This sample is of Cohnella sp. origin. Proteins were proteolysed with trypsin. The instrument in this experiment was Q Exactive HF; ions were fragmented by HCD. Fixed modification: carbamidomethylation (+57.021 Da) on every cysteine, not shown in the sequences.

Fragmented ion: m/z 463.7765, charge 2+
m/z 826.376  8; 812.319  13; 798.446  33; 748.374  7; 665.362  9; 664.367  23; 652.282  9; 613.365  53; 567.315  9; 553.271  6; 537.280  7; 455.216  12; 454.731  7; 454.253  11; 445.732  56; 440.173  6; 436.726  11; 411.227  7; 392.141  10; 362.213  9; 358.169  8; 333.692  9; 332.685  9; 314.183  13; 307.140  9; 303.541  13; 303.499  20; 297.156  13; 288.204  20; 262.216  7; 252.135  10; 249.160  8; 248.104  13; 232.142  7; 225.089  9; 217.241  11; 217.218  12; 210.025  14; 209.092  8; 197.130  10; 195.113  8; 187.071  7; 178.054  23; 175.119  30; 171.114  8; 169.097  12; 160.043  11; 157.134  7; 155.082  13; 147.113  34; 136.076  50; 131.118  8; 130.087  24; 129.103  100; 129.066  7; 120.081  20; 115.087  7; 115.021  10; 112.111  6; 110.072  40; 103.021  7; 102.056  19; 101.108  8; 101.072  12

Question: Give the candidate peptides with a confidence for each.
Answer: KGQPVELR
Confidence: 95%
Also possible: none

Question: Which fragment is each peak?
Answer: immonium Q (101.072); a1 (101.108); immonium E (102.056); b2-NH3 (169.097); y1 (175.119); y2 (288.204); b3-NH3 (297.156); b3 (314.183); y6-H2O++ (362.213); y5 (613.365); y7 (798.446)

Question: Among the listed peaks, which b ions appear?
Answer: b3.